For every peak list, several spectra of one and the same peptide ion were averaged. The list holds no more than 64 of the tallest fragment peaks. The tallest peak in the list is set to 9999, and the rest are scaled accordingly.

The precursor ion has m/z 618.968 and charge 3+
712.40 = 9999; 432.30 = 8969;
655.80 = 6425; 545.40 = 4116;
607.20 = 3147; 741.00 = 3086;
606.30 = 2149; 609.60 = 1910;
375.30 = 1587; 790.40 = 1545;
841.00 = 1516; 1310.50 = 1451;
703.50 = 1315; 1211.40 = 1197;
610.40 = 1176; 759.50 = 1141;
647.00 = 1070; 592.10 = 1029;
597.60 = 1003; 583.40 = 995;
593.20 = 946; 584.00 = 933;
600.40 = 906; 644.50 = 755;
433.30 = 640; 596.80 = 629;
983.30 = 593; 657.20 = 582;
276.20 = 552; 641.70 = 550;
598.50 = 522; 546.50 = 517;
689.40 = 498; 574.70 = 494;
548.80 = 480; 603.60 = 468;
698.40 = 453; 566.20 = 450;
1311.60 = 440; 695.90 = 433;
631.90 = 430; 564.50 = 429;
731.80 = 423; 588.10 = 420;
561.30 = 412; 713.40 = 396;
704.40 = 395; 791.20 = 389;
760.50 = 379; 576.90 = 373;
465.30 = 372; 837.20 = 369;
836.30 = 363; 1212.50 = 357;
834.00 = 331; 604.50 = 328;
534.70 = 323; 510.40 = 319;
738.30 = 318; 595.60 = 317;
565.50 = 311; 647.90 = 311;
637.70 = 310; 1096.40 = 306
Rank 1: STFEQNEM[Oxidation]IDVIGVTR [very high, 99%]
Mods: oxidation on M8; Calculated monoisotopic mass: 1853.8829 Da; Share of listed intensity explained: 70%; Bond coverage: 12 of 15; Order not fixed by the main ion series: S1-T2, F3-E4, N6-E7
Fragment matches:
712.40  b12(2+)
432.30  y4
655.80  b11(2+)
545.40  y5
741.00  b13(2+)
606.30  b10(2+)
375.30  y3
790.40  b14(2+)
841.00  b15(2+)
1310.50  b11
703.50  b12-H2O(2+)
1211.40  b10
759.50  y7
647.00  b11-H2O(2+)
644.50  y6
433.30  y4 M+1
983.30  b8
276.20  y2
546.50  y5 M+1
689.40  b6-H2O
548.80  b9(2+)
1311.60  b11 M+1
695.90  y12(2+)
631.90  y11(2+)
465.30  b4
836.30  b7
1212.50  b10 M+1
834.00  y14(2+)
510.40  y9(2+)
1096.40  b9

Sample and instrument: Sample organism: Schizosaccharomyces pombe. How were the ions fragmented? By CID. The fragment scans are low resolution (about ±0.5 m/z).